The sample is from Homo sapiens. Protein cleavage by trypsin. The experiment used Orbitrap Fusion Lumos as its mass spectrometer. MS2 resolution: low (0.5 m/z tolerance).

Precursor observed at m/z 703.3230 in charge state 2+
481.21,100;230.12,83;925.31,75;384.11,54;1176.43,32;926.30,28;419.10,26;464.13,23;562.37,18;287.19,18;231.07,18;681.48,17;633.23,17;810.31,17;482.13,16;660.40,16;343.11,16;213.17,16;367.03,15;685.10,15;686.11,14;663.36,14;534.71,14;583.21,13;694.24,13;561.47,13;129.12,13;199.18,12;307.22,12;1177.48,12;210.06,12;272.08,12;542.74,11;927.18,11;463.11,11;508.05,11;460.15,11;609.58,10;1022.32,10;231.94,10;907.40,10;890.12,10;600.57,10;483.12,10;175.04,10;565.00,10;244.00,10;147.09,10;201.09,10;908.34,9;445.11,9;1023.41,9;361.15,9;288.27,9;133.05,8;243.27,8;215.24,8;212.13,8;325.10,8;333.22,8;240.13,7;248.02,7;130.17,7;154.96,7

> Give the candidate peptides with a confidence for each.
KFGNSEFDPPGPN
Conf.: confident, 99%

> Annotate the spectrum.
y1 at 133.05, y2 at 230.12, y3 at 287.19, y4 at 384.11, y5 at 481.21, b3 at 333.22, b6 at 663.36, b7 at 810.31, b8 at 925.31, b9 at 1022.32, b11 at 1176.43, y2-18 at 212.13, y5-17 at 464.13, b8-18 at 907.40, a2 at 248.02, a4 at 419.10, y5-18 or b8(2+) at 463.11, precursor-18(2+) at 694.24, y5 M+1 at 482.13, b8 M+1 at 926.30, b11 M+1 at 1177.48

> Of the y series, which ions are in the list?
y1, y2, y3, y4 and y5.